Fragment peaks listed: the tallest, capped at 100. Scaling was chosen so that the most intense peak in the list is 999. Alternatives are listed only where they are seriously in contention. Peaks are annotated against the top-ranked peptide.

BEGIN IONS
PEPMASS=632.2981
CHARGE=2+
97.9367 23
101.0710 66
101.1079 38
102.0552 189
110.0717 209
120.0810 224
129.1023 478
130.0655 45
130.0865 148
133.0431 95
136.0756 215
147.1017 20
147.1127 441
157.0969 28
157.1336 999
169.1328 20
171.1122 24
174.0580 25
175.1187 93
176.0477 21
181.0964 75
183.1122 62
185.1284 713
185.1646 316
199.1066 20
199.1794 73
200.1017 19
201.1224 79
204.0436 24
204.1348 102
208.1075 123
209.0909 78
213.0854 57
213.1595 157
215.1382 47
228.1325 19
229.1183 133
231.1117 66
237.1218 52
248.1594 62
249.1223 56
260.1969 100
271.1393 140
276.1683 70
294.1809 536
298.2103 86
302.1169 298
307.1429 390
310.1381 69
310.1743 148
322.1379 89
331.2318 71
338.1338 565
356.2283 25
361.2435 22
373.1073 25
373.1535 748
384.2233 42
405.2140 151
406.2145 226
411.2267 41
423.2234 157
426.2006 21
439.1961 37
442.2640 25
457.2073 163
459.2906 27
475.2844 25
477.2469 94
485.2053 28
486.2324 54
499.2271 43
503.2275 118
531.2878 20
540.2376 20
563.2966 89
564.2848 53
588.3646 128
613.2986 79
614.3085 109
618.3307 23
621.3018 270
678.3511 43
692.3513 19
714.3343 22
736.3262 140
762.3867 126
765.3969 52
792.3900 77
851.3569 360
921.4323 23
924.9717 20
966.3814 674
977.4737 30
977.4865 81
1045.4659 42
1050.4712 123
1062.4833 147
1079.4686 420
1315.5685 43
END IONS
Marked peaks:
- y1 +K, 147.1127
- y2 +C[+57.0215], 307.1429
- y3 +V, 406.2145
- y4 +A, 477.2469
- y5 +S, 564.2848
- y6 +G, 621.3018
- y7 +D, 736.3262
- y8 +D, 851.3569
- y9 +D, 966.3814
- y10 +L, 1079.4686
- y10^2, 540.2376
- b2 +AL, 185.1284
- b3 +L, 298.2103
- y1-18, 129.1023
- y1-17, 130.0865
- a2, 157.1336
- Imm-K, 101.1079
- Imm-C(cam), 133.0431
Peptide matches:
1. ALLDDDGSAVC[+57.0215]K, confident, 99%
PTMs: carbamidomethylation on C11 | Monoisotopic mass: 1262.5813 Da | Precursor error: +0.3 ppm | Explained intensity: 42% | Bond coverage: 10 of 11 | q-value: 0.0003 | Protein's organism: Nematostella vectensis

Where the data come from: The material is from Nematostella vectensis. Protein cleavage by trypsin. Acquisition was done on Q Exactive. Processing: isotope clusters collapsed and converted to charge 1; other peaks left as measured.